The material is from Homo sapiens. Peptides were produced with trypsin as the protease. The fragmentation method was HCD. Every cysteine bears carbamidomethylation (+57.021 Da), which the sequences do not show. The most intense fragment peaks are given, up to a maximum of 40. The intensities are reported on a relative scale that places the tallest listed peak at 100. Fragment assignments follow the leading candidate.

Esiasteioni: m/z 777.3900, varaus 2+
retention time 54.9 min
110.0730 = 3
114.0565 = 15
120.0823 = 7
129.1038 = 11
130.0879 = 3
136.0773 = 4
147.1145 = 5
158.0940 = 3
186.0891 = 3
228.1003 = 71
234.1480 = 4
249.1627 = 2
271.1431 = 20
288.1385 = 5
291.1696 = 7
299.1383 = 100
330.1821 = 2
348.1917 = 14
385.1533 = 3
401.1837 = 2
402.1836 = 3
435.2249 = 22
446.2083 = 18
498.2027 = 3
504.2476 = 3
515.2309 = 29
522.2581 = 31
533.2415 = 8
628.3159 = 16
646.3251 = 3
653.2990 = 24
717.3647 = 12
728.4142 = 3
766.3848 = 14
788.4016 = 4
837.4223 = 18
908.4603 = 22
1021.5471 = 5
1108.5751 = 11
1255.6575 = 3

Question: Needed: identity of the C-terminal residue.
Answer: Residue: lysine (K).

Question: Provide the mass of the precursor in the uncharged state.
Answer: Mass (neutral) 1552.765 Da, computed as (m/z − 1.00728) × 2.

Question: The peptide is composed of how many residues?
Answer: 16 residues long.

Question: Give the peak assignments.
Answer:
147.1145 → y1 +K
234.1480 → y2 +S
291.1696 → y3 +G
348.1917 → y4 +G
435.2249 → y5 +S
522.2581 → y6 +S
653.2990 → y7 +M
766.3848 → y8 +L
837.4223 → y9 +A
908.4603 → y10 +A
1021.5471 → y11 +I
1108.5751 → y12 +S
1255.6575 → y13 +F
114.0565 → b1 +(+42.01)-A
228.1003 → b2 +N
299.1383 → b3 +A
446.2083 → b4 +F
533.2415 → b5 +S
646.3251 → b6 +I
717.3647 → b7 +A
788.4016 → b8 +A
129.1038 → y1-18
130.0879 → y1-17
330.1821 → y4-18
504.2476 → y6-18
515.2309 → b5-18
271.1431 → a3
158.0940 → NA-28 internal
186.0891 → NA internal
120.0823 → immonium F

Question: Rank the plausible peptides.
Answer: (+42.01)-ANAFSIAALMSSGGSK
Est. probability: 0.99

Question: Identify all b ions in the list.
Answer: b1, b2, b3, b4, b5, b6, b7 and b8.

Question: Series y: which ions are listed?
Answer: y1, y2, y3, y4, y5, y6, y7, y8, y9, y10, y11, y12 and y13.